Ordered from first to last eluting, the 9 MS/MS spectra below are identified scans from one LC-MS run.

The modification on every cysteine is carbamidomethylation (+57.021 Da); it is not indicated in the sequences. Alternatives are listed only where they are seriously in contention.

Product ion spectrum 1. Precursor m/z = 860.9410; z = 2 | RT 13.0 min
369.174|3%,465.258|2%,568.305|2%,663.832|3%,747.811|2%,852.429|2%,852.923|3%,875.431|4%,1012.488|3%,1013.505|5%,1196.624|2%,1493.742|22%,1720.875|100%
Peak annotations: 369.174 = int PAEA, 852.429 = precursor-NH3++, 852.923 = precursor-NH3++ 13C, 875.431 = y_8, 1012.488 = y_9, 1196.624 = y_11, 1493.742 = y_14, 1720.875 = precursor
Best candidate: NIPAEAIHGDKSQNAR
Estimated probability: 90%

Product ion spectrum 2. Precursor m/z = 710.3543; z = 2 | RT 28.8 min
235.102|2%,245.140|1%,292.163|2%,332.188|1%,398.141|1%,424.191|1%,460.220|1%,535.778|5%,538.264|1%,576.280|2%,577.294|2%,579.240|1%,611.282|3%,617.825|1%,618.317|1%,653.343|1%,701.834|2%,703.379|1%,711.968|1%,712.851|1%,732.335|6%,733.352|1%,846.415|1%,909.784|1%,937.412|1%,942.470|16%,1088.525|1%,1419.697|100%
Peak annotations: 332.188 = y_3, 460.220 = b_4-H2O, 535.778 = y_10++, 701.834 = precursor-NH3++, 732.335 = y_7, 942.470 = y_9, 1088.525 = b_10, 1419.697 = precursor
Best candidate: DAYKPLPMGDGQK
Estimated probability: 90%

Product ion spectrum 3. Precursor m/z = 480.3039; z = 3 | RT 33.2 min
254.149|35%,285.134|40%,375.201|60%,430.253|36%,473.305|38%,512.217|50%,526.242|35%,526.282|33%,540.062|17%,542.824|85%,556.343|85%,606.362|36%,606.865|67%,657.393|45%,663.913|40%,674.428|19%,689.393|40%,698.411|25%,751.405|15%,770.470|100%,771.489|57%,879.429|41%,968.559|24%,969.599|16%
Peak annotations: 473.305 = y_4, 542.824 = y_10++, 556.343 = y_5-H2O, 606.865 = y_11++, 770.470 = y_7, 969.599 = y_9
Best candidate: LLKDAKPVTINVK
Estimated probability: 90%

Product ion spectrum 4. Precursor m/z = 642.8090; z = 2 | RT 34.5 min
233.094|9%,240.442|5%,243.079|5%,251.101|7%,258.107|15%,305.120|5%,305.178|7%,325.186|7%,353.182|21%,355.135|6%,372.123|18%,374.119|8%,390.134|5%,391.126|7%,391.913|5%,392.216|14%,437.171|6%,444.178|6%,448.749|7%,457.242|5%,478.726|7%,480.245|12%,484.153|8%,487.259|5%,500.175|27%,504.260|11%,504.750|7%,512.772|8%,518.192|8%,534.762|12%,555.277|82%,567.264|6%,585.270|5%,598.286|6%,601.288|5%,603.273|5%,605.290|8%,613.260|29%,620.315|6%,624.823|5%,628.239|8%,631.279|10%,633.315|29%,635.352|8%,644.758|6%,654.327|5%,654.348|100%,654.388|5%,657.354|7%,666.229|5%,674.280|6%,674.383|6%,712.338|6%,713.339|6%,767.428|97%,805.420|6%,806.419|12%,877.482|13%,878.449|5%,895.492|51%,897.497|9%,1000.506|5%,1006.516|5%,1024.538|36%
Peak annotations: 233.094 = a_2, 243.079 = b_2-H2O, 251.101 = int YS, 258.107 = int EQ, 305.178 = y_3, 372.123 = b_3-H2O, 390.134 = b_3, 392.216 = y_4, 500.175 = b_4-H2O, 504.260 = y_9-NH3++, 512.772 = y_9++, 518.192 = b_4, 555.277 = y_5, 613.260 = b_5-H2O, 631.279 = b_5, 654.348 = y_6, 712.338 = b_6-H2O, 767.428 = y_7, 877.482 = y_8-H2O, 895.492 = y_8, 1006.516 = y_9-H2O, 1024.538 = y_9
Best candidate: EMEQIVYSGTK
Estimated probability: 99%

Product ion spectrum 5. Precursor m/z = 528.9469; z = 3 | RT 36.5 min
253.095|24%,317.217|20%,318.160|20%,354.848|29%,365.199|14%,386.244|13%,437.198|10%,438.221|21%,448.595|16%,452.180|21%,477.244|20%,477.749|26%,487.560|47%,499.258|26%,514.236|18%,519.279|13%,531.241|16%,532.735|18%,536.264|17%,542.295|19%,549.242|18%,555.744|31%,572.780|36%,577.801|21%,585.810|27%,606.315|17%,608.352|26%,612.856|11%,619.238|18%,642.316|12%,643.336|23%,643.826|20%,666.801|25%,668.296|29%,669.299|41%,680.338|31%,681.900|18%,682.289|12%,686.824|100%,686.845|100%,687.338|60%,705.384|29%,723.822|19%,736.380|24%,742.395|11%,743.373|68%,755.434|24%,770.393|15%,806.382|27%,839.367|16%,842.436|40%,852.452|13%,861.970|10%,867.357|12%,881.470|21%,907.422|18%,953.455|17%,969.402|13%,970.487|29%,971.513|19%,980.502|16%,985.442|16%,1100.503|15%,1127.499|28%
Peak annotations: 317.217 = y_3, 386.244 = y_4-H2O, 477.244 = y_9-NH3++, 519.279 = y_5, 542.295 = y_10++, 585.810 = y_11++, 606.315 = y_6, 686.845 = y_13++, 705.384 = y_7, 743.373 = y_14++, 842.436 = y_8, 953.455 = y_9-NH3, 970.487 = y_9
Best candidate: VLSDSIQHVSDSAVK
Estimated probability: 99%

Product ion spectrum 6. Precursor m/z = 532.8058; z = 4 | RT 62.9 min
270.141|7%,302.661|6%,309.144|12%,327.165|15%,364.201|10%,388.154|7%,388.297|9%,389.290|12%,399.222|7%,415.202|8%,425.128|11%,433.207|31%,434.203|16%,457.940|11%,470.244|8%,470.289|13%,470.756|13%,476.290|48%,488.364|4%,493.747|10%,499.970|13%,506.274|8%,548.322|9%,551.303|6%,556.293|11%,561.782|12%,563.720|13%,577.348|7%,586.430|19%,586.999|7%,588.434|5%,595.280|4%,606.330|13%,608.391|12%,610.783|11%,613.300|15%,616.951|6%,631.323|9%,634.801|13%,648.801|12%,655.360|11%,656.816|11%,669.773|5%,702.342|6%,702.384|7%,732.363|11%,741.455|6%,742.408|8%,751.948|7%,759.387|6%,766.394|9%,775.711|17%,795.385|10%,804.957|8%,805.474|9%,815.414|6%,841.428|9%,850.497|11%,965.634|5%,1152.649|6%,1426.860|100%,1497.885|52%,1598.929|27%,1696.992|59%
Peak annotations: 388.297 = y_3, 415.202 = b_4-H2O, 433.207 = b_4, 476.290 = y_13+++, 499.970 = y_14+++, 586.430 = y_5, 613.300 = b_6-H2O, 702.342 = b_7, 1426.860 = y_13, 1497.885 = y_14, 1598.929 = y_15
Best candidate: LGFDPTAPDLHLGHAVVLKK
Estimated probability: 90%

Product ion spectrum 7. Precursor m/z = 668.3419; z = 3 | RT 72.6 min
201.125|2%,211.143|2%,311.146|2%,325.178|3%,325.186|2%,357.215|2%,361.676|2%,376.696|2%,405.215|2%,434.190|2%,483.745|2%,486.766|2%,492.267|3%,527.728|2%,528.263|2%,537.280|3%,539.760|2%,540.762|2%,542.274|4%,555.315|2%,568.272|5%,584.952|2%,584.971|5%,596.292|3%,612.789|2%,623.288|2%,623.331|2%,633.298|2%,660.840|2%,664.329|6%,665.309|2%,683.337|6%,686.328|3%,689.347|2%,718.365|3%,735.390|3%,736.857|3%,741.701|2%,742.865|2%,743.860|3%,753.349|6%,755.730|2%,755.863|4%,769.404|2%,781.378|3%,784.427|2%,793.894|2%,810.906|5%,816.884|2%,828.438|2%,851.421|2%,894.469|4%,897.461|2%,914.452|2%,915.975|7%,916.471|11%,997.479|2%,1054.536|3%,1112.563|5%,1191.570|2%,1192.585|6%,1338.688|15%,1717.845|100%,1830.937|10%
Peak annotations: 211.143 = int IP, 325.186 = int PIN, 376.696 = y_6-NH3++, 542.274 = y_4, 596.292 = y_10++, 664.329 = int PINAMH, 769.404 = y_6, 810.906 = y_14++, 915.975 = y_16++, 916.471 = y_16++ 13C, 1054.536 = y_9, 1717.845 = y_15, 1830.937 = y_16
Best candidate: TAIPINAMHGDLQVFGYR
Estimated probability: 90%

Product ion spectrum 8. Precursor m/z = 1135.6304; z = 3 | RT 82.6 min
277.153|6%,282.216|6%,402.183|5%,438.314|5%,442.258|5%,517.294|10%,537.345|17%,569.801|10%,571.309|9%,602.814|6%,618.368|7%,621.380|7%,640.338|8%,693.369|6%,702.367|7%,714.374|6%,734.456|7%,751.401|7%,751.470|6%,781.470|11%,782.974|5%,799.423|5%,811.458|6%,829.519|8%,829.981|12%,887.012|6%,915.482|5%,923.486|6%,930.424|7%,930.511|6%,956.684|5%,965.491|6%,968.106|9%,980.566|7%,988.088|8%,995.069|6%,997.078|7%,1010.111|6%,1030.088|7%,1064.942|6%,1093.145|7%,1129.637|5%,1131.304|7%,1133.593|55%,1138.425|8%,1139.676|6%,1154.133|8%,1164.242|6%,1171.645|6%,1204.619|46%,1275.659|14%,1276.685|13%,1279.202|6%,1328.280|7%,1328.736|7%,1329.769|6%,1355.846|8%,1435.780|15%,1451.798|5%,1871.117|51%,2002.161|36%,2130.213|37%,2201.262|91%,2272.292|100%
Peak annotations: 402.183 = int MQAA, 517.294 = y_4, 537.345 = b_5, 571.309 = y_5-NH3, 602.814 = y_11++, 693.369 = y_13-H2O++, 702.367 = y_13++, 734.456 = b_7-NH3, 751.401 = y_6, 751.470 = b_7, 781.470 = b_14++, 829.981 = b_15++, 965.491 = y_8, 1129.637 = precursor-H2O+++, 1133.593 = y_10, 1204.619 = y_11, 1275.659 = y_12, 1279.202 = y_23++, 1435.780 = b_27-H2O++, 1871.117 = b_17, 2002.161 = b_18, 2130.213 = b_19, 2201.262 = b_20, 2272.292 = b_21
Best candidate: NVPLILTPLTKEEIPLVMQAAPADVYAQIEK
Estimated probability: 90%

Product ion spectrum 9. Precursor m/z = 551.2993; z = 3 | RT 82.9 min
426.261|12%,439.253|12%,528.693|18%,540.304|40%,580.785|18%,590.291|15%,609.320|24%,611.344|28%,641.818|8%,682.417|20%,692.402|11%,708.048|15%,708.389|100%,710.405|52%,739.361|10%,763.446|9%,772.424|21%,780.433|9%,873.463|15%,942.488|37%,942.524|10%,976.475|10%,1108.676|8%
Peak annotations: 439.253 = int PIID, 540.304 = b_5, 609.320 = y_5, 611.344 = b_6, 692.402 = b_7-H2O, 708.389 = y_6, 710.405 = b_7, 873.463 = b_8, 942.488 = y_8
Best candidate: TPIIDAVYAVLYEGK
Estimated probability: 90%

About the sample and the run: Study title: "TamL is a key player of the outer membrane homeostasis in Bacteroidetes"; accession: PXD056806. Sample from Flavobacterium johnsoniae. Sample conditions: medium: CYE medium. The digestion used trypsin. Run on timsTOF Pro.